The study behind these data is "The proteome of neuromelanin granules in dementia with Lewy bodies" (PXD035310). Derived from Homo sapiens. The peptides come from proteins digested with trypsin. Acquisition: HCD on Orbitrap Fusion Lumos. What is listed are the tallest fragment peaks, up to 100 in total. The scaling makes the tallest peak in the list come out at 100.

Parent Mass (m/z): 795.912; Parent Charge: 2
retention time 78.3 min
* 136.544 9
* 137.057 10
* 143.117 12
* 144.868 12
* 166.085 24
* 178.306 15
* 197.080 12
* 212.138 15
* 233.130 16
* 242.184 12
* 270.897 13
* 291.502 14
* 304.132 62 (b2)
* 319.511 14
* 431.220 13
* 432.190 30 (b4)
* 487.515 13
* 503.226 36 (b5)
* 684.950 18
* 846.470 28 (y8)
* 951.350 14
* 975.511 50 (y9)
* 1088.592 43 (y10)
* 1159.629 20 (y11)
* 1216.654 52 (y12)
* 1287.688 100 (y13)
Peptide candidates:
* [Carbamidomethyl]-VM[Oxidation]AGALEGDLFIGPK: outside chance
* [Carbamidomethyl]-VM[Oxidation]AGALEGDIFIGPK: outside chance
I/L variants: identical fragment masses.
Measured neutral mass: 1589.809 Da